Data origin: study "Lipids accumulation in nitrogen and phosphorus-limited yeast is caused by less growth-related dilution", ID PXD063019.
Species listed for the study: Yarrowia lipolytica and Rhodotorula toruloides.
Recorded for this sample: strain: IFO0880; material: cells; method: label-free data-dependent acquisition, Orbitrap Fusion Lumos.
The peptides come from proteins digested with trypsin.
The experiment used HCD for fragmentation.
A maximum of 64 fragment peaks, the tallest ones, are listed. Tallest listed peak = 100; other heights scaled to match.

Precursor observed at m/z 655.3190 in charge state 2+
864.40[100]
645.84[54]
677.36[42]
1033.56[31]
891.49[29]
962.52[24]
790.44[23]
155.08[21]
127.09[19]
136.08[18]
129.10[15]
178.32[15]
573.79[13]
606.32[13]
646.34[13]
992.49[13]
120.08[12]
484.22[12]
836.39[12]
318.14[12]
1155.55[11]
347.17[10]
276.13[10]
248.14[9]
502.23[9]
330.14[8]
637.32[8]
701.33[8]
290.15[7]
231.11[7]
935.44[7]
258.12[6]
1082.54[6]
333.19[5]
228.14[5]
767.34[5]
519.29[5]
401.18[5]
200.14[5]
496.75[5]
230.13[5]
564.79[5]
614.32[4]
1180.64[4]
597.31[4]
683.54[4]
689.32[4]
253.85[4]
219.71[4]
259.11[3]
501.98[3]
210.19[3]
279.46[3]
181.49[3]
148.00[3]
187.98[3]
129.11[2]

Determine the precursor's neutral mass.
1308.623 Da, which is the difference m/z − 1.00728 multiplied by 2.

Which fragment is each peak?
864.40 is y(6)+; 155.08 is b(2)+; 127.09 is a(2)+; 136.08 is imm. Y; 992.49 is y(7)+; 484.22 is y(3)-NH3+; 318.14 is b(3)+; 1155.55 is y(8)+; 290.15 is a(3)+; 767.34 is y(5)+; 496.75 is y(7)++; 564.79 is b(9)++

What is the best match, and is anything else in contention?
1. GPYKPEHYRY (confidence 0.99)

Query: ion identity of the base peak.
Ion y(6)+ is the peak at m/z 864.40: the last 6 residues (PEHYRY), charge 1+.

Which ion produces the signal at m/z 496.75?
m/z 496.75 is due to y(7)++, that is, the last 7 residues (KPEHYRY), charge 2+.